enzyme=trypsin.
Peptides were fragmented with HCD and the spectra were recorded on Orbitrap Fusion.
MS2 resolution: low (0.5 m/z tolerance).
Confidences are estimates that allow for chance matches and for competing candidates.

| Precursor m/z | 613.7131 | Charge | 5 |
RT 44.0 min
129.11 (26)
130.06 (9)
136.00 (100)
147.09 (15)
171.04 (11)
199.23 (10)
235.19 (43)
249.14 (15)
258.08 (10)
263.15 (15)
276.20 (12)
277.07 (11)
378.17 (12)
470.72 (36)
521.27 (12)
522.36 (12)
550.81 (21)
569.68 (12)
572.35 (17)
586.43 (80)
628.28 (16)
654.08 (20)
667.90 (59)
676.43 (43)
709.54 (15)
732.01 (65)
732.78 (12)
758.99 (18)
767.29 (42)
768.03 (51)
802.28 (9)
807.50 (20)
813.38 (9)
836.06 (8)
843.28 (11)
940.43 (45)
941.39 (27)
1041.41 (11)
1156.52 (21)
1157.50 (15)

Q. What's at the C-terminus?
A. K, lysine.

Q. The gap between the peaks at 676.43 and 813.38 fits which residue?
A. Gap 136.95: histidine (H), residue mass 137.06.

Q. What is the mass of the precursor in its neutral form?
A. The m/z less the proton mass (1.00728), all multiplied by 5, is 3063.529 Da.

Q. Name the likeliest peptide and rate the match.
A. HRIVGIHTEGAYQAIYVDTPGLHMEEK
Estimated confidence: 0.99

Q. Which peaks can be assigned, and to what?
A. y1-H2O 129.11; imm Y 136.00; y1 147.09; y2-H2O 258.08; y2 276.20; y8²⁺ 470.72; y9²⁺ 521.27; b10²⁺ 550.81; b11²⁺ 586.43; y11²⁺ 628.28; b12²⁺ 667.90; b6 676.43; b13²⁺ 732.01; b14²⁺ 767.29; y14²⁺ 802.28; b7 813.38; y7 843.28; y8 940.43; y8 13C 941.39; y9 1041.41; y10 1156.52; y10 13C 1157.50

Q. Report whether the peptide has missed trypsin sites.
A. No cut occurred after R2, so the count is 1.